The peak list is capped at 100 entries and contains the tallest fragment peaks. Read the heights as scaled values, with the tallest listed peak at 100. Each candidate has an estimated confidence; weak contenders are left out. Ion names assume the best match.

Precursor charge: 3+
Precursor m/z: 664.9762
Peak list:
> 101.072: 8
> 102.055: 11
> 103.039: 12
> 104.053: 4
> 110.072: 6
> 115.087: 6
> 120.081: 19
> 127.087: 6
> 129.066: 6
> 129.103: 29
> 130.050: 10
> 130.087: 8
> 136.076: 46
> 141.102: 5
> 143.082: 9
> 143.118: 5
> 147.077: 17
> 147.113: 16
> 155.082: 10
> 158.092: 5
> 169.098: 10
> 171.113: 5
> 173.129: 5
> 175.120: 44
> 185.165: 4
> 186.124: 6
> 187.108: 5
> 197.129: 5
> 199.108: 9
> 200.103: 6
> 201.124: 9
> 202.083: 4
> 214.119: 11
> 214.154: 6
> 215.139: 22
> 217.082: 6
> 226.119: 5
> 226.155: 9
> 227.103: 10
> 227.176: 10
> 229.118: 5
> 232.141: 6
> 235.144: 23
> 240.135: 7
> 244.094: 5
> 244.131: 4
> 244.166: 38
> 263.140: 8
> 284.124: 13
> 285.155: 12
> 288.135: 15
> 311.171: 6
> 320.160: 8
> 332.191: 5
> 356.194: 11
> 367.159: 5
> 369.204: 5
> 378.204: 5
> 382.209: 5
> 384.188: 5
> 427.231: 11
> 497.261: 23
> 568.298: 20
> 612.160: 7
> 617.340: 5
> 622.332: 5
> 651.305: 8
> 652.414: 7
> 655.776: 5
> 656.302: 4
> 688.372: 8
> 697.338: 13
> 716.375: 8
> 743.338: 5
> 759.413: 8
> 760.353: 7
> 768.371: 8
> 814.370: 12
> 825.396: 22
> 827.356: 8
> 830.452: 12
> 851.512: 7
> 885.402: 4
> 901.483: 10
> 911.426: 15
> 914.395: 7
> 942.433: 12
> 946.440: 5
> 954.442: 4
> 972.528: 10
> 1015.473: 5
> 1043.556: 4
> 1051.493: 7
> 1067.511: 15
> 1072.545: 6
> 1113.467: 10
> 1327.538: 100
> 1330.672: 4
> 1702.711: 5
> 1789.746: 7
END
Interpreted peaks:
mz,ion
175.120,y1
232.141,y2
369.204,y3
497.261,y5
568.298,y6
697.338,y7
768.371,y8
825.396,y9
954.442,y10
1051.493,y11
743.338,b8
814.370,b9
885.402,b10
942.433,b11
158.092,y1-17
200.103,int AAG
214.119,int AAA
226.119,int AGP
284.124,int PDA
285.155,int AAAA
367.159,int PGPD
102.055,immonium E
110.072,immonium H
136.076,immonium Y
Proposed peptide: YPGPDAAAAAGPEGAEAGAHGR 99%
Modifications: none | Chemical formula: C84H125N27O30 | Theoretical neutral mass: 1991.9086 Da | Explained intensity: 29% | Bond coverage: 13 of 21 | From protein: ATP-dependent RNA helicase DDX51 (DDX51, Q8N8A6) | Position in protein: 9-30 | Neutral mass: 1991.907 Da | Order not fixed by the main ion series: Y1-A8, G18-A19

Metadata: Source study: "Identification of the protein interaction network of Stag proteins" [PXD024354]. Sample from Homo sapiens. Proteolysis: trypsin. The peptides were measured on Q Exactive. Fragment peaks have been charge-reduced to 1+ wherever their charge could be determined.